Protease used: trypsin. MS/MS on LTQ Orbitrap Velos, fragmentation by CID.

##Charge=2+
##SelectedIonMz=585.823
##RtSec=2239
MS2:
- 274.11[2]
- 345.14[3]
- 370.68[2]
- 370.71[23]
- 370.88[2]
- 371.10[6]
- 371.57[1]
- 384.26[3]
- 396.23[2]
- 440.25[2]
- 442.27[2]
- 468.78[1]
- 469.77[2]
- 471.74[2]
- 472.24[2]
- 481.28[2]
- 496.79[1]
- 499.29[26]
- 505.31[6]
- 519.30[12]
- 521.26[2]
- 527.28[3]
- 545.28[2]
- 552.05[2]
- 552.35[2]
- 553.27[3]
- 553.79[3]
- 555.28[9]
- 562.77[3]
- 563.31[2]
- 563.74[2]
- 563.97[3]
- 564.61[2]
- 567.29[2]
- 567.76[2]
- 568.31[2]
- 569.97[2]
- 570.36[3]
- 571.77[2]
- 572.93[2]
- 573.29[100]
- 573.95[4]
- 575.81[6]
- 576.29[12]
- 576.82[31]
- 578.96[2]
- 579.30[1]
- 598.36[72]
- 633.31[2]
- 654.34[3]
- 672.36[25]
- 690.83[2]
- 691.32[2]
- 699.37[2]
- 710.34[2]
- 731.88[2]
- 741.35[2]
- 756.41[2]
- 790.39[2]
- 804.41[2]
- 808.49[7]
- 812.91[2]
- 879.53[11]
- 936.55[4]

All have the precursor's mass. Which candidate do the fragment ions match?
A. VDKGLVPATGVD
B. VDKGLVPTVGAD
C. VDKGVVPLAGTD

VDKGVVPLAGTD, option C.

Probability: 0.99
Ions assigned:
* 573.29 = y6
* 598.36 = b6
* 499.29 = b5
* 672.36 = y7
* 519.30 = b11²⁺
* 879.53 = b9
* 555.28 = y6-H2O
* 808.49 = b8
* 936.55 = b10
* 654.34 = y7-H2O
* 527.28 = y11-H2O²⁺
* 345.14 = y4-H2O
* 570.36 = a6
* 481.28 = b5-H2O
* 440.25 = PLAGT internal
* 396.23 = b8-NH3²⁺
* 469.77 = y10-H2O²⁺
* 468.78 = b10²⁺